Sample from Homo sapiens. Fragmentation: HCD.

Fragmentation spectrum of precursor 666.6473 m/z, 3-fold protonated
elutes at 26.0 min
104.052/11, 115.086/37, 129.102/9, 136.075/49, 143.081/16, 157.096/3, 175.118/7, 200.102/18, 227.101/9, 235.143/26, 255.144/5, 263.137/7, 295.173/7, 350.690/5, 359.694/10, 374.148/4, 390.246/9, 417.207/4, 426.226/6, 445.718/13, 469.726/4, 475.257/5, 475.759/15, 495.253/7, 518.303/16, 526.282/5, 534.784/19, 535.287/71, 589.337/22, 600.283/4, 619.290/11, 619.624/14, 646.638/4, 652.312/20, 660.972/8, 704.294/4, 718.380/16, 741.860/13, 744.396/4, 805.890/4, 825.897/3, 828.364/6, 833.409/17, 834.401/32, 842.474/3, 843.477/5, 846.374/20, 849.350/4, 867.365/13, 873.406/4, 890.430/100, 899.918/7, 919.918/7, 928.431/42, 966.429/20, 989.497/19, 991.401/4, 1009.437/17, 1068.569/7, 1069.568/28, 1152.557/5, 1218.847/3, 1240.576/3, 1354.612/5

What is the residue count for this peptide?
18 residues.

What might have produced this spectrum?
[Carbamyl]-VGMGQKDSYVGDEAQSKR, 99%

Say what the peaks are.
104.05 imm. M, 115.09 a1, 129.10 internal-VG-28, 136.08 imm. Y, 143.08 b1, 157.10 internal-VG, 175.12 y1, 200.10 b2, 235.14 internal-YV-28, 263.14 internal-YV, 295.17 y5^2, 350.69 y6-18^2, 359.69 y6^2, 374.15 internal-GMGQ, 390.25 y3, 417.21 y7^2, 445.72 y8^2, 495.25 y9^2, 518.30 y4, 589.34 y5, 600.28 y16^3, 619.29 y17^3, 619.62 y17^3+i, 660.97 parent-17^3, 718.38 y6, 741.86 y13^2, 805.89 y14^2, 828.36 b8-18, 833.41 y7, 834.40 y15^2, 846.37 b8, 873.41 y8-17, 890.43 y8, 899.92 y16^2, 919.92 y17-17^2, 928.43 y17^2, 989.50 y9, 1009.44 b9, 1152.56 y10, 1354.61 y12